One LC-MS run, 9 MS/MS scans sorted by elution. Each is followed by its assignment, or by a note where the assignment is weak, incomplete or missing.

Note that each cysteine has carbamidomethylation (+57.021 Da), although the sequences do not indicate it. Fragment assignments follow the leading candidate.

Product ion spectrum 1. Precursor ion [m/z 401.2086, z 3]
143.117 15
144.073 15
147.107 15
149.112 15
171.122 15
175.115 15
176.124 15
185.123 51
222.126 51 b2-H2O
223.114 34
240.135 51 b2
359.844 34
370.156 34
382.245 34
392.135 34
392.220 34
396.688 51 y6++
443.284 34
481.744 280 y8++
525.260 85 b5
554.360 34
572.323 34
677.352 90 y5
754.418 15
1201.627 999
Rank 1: (-17.03)-QKGIDSCVRR, probability 90%
Explained intensity: 29%
Cleavages seen: 3 of 9
Order not shown by the fragments: Q1-K2, G3-I4, S6-R10

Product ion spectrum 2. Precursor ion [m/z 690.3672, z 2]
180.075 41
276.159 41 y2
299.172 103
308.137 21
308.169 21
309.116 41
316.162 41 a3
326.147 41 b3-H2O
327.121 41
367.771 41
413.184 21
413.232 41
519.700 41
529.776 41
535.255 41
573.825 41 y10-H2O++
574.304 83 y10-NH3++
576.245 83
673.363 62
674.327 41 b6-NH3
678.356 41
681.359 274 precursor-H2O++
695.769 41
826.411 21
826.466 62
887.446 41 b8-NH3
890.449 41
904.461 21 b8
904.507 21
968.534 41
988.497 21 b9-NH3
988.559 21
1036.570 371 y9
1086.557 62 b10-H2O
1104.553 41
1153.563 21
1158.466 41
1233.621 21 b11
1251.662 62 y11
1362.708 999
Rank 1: QSQPLHNVTVEK, probability 90%
Explained intensity: 36%
Cleavages seen: 5 of 11
Order not shown by the fragments: S2-Q3, P4-V8, T9-V10

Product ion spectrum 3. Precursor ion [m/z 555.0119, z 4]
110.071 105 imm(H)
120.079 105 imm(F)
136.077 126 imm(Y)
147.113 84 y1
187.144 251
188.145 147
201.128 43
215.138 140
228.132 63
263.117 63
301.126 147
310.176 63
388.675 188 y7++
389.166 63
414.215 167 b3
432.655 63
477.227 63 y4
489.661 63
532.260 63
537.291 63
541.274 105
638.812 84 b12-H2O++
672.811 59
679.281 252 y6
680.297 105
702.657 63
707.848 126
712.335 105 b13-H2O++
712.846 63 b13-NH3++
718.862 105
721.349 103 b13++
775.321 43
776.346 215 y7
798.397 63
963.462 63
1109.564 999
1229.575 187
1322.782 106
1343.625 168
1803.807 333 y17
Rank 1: LYHPQASVSHSSFPSDNSEK, probability 90%
Explained intensity: 37%
Cleavages seen: 5 of 19
Order not shown by the fragments: L1-H3, P4-F13, S15-D16, N17-E19

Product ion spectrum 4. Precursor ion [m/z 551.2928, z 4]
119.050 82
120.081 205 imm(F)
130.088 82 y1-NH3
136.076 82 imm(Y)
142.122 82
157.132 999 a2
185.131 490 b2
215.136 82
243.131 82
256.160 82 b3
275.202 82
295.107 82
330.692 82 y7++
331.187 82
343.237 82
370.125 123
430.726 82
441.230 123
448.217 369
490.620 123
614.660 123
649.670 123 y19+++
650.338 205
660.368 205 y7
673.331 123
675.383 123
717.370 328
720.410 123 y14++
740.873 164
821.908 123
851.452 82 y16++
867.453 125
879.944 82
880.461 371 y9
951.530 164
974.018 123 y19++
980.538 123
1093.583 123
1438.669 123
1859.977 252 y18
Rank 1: ALASTGDFPHLLVYGPSGSGKK, probability 90%
Explained intensity: 49%
Cleavages seen: 7 of 21
Order not shown by the fragments: A1-L2, T5-G6, D7-F8, P9-V13, Y14-G15, P16-K22

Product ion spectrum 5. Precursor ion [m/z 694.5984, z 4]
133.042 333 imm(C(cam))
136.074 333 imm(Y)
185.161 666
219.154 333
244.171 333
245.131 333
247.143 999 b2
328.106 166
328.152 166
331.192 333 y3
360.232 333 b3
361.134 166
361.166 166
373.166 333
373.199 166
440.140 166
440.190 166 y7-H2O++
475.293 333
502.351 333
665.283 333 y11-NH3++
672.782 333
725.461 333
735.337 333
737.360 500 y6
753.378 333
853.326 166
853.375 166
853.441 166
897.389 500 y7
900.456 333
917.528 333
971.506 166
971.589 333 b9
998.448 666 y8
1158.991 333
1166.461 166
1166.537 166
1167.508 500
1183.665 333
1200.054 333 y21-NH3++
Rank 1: VFLVAATLRPETMYGQTCCFVSPK, probability 90%
Explained intensity: 40%
Cleavages seen: 7 of 23
Order not shown by the fragments: V1-F2, V4-R9, P10-Q16, C19-V21, S22-K24

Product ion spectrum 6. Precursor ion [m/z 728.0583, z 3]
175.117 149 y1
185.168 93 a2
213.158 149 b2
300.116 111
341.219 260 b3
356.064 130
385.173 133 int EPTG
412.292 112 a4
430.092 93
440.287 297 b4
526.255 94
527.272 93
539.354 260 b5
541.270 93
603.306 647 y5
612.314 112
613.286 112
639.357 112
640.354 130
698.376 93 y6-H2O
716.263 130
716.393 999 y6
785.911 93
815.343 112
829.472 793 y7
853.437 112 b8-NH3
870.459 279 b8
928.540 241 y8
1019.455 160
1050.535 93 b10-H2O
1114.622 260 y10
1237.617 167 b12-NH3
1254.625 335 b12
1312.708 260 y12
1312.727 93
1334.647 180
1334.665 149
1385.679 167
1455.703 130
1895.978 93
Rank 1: LVQVVDSEPTGEVLLDEALR, probability 99%
Explained intensity: 71%
Cleavages seen: 11 of 19
Order not shown by the fragments: L1-V2, D6-E8, P9-T10, G11-E12, D16-L19

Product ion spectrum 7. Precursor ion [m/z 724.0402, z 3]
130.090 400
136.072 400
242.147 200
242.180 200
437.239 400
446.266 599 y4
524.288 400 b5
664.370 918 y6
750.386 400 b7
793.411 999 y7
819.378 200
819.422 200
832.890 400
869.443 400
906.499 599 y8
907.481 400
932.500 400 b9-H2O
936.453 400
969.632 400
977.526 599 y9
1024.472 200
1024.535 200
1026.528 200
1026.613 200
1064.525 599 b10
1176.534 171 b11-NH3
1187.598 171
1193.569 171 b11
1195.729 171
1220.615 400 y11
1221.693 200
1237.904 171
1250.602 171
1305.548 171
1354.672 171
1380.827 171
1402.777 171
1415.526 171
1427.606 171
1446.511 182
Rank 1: HSVISPESLNEALEFAGLEK, probability 90%
Explained intensity: 48%
Cleavages seen: 9 of 19
Order not shown by the fragments: H1-S5, P6-E7, S8-L9, F15-A16, G17-K20

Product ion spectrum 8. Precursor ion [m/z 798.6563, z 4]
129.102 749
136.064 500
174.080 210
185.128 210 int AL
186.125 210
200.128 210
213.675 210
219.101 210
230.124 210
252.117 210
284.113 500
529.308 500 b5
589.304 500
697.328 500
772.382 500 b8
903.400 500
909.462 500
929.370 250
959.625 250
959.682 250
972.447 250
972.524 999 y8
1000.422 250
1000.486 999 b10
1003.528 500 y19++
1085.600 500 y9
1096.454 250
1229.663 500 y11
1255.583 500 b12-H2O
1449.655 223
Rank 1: KAVETGEGIDWSTGEALAFGSLVLEGYHVR, probability 60%

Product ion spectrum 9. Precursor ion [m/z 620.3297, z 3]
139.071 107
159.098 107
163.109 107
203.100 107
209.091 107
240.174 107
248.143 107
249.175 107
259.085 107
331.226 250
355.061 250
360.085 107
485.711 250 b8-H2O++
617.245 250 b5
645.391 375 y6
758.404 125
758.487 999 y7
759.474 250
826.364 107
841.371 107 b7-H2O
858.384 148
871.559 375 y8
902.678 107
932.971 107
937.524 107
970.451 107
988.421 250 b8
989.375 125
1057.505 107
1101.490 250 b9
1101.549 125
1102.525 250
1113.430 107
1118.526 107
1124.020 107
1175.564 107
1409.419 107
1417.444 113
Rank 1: TRDEDLEEILNSILAK, probability 90%
Explained intensity: 42%
Cleavages seen: 4 of 15
Order not shown by the fragments: T1-D5, L6-E8, N11-K16

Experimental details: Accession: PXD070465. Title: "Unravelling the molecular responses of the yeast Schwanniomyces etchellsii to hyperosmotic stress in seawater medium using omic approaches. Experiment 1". Schwanniomyces etchellsii was grown in freshwater-based (YPD) or seawater-based (SW-YPD) medium and sampled at different growth stages. Proteomes were compared to find molecular features behind its halotolerance. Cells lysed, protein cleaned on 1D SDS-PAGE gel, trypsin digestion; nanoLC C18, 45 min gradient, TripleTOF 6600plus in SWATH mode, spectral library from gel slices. Sample conditions: organism: Schwanniomyces etchellsii; strain: CECT 11406; material: yeast cells. Digestion enzyme: trypsin. MS used: TripleTOF 6600+.